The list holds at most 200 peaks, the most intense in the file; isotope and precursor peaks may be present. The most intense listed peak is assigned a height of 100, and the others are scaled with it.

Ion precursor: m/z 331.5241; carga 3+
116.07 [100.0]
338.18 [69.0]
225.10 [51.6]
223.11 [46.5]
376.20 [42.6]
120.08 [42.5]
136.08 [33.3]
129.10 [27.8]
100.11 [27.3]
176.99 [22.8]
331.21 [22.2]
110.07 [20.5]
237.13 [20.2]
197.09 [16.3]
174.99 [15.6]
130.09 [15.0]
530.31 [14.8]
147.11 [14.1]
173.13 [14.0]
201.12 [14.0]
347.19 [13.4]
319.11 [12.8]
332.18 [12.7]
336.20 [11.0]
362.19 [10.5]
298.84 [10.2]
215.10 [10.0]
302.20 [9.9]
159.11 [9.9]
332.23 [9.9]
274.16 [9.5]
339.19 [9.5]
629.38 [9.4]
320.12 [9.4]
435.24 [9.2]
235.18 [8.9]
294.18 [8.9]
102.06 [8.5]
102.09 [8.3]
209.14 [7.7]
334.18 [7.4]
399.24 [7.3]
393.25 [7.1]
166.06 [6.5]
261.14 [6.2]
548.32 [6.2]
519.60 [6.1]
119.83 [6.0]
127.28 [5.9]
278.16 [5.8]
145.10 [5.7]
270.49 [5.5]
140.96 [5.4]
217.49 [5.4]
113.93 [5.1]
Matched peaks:
mz,ion
147.11,y1 +K
294.18,y2 +F
393.25,y3 +V
530.31,y4 +H
629.38,y5 +V
201.12,b2 +LS
129.10,y1-H2O
130.09,y1-NH3
173.13,a2
336.20,internal-VHV
110.07,immonium H
120.08,immonium F
136.08,immonium Y
Matches:
- LSYVHVFK - very likely, 95%
Formula: C49H73N11O11
Calculated monoisotopic mass: 991.5491 Da
Error: +1.4 ppm
Bond coverage: 6 of 7
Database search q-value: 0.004
Protein: DUF2815 family protein (GXM18_27330, A0ABX6JJ40)
Protein positions: 14-21
Taxon: Blautia producta
Precursor neutral mass: 991.550 Da

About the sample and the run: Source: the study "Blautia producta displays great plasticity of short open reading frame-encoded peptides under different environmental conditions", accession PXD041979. The sample is from Blautia producta ATCC 27340 = DSM 2950. The enzyme used for digestion was trypsin. Frag. method: HCD.